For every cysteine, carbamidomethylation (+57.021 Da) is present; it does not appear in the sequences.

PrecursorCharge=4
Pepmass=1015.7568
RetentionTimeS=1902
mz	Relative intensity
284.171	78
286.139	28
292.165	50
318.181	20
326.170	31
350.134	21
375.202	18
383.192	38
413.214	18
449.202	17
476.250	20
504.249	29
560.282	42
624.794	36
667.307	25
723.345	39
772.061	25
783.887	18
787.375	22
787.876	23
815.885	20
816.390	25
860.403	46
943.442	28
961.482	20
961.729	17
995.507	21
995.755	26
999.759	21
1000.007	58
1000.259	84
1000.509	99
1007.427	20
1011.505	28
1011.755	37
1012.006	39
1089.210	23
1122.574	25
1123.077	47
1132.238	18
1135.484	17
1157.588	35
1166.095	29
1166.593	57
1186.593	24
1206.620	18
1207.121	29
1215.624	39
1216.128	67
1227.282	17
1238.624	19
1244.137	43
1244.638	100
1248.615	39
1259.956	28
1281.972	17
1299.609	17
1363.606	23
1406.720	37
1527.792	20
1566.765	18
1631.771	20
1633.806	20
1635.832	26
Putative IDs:
- AFVGEYKPTHYLLDRENPISVGPLDLQM(+15.99)HYFEHK	0.99
Modified residues: oxidation on M28 | Chemical formula: C187H275N47O53S | Share of listed intensity explained: 77% | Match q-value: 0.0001 | Neutral mass: 4058.998 Da | Stretches of unproven order: A1-V3, P8-L12, L13-I19, P23-L24, L26-M28, H33-K34
Assigned peaks: y2 (284.171) | int(VGE) (286.139) | b3 (318.181) | int(PLD) (326.170) | int(GEY) (350.134) | b4 (375.202) | int(GPLD) (383.192) | y3 (413.214) | int(VGEY) (449.202) | a5 (476.250) | b5 (504.249) | y4 (560.282) | y9^2 (624.794) | b6 (667.307) | y5 (723.345) | y13-CH4SO^2 (783.887) | y12^2 (787.375) | y12^2+i (787.876) | y13^2 (815.885) | y13^2+i (816.390) | y6 (860.403) | y7-CH4SO (943.442) | prec-CH4SO^4 (999.759) | prec-CH4SO^4+i (1000.007) | prec-CH4SO^4+2i (1000.259) | prec-CH4SO^4+3i (1000.509) | prec-NH3^4 (1011.505) | prec-NH3^4+i (1011.755) | prec-NH3^4+2i (1012.006) | y27^3 (1089.210) | b19^2 (1122.574) | b19^2+i (1123.077) | b20^2 (1166.095) | b20^2+i (1166.593) | b21-H2O^2 (1206.620) | b21-NH3^2 (1207.121) | b21^2 (1215.624) | b21^2+i (1216.128) | b22^2 (1244.137) | b22^2+i (1244.638) | y10-CH4SO (1299.609) | y10 (1363.606) | b12 (1406.720) | y13-CH4SO (1566.765)

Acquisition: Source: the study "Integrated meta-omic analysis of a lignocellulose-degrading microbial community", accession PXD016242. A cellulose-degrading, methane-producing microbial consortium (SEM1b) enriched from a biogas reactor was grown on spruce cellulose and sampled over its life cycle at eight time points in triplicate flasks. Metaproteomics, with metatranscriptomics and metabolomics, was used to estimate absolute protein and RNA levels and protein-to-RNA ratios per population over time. Experimental condition: organism: SEM1b microbial consortium (Ruminiclostridium thermocellum, Coprothermobacter proteolyticus, Methanothermobacter thermautotrophicus and others); material: cells from culture; medium: spruce cellulose medium; time: 13 h. Peptides were produced with trypsin as the protease. Measured on Q Exactive (HCD).